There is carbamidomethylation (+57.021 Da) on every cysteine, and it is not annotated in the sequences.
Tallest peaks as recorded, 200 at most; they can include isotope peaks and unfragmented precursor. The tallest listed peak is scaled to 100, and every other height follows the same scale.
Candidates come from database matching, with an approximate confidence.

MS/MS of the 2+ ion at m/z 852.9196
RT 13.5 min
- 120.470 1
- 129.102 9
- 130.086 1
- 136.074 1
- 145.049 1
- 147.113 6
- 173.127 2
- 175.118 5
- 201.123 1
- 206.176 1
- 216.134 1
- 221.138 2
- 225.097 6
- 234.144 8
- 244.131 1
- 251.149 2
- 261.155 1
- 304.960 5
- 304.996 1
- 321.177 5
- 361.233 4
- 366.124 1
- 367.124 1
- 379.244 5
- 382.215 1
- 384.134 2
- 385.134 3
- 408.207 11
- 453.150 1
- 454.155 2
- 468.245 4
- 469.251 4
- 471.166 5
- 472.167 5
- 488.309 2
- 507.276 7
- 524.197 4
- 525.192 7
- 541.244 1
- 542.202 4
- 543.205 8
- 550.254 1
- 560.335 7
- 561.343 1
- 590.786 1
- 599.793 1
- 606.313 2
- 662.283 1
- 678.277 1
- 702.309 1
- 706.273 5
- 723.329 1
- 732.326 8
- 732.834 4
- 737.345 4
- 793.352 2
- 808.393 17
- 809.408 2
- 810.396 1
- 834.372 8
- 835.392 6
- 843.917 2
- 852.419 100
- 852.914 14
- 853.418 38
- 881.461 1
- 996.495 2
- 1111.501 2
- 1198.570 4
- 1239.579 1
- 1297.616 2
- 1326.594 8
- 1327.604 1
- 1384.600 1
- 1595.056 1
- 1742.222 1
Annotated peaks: 147.113 y1 +K | 234.144 y2 +S | 321.177 y3 +S | 408.207 y4 +S | 507.276 y5 +V | 881.461 y9 | 996.495 y10 +D | 1111.501 y11 +D | 1239.579 y12 +Q | 1326.594 y13 +S | 732.326 y14^2 +H | 379.244 b3 +KLH | 550.254 b10^2 | 1198.570 b11 +V | 599.793 b11^2 | 1297.616 b12 +V | 129.102 y1-H2O | 130.086 y1-NH3 | 216.134 y2-H2O | 723.329 y14-H2O^2 | 361.233 b3-H2O | 541.244 b10-H2O^2 | 590.786 b11-H2O^2 | 843.917 prec-H2O^2 | 732.834 y14^2 M+1 | 1327.604 y13 M+1
Best hit: KLHSQDDSSTVVSSSK
Estimated confidence: near certain
Molecular formula: C69H117N21O29 | Error: -4.7 ppm | Explained intensity: 25% | Source protein: Bromodomain PHD finger transcription factor (Bptf, A2A654) | Protein's organism: Mus musculus | Precursor neutral mass: 1703.825 Da | Order not fixed by the main ion series: K1-L2, S8-T10

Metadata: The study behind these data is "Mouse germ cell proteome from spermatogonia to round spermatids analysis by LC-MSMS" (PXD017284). The material is from Mus musculus. Sample conditions: material: male germ cells; fraction: fraction 1. Cleaved with trypsin. Setup: Q Exactive HF, HCD.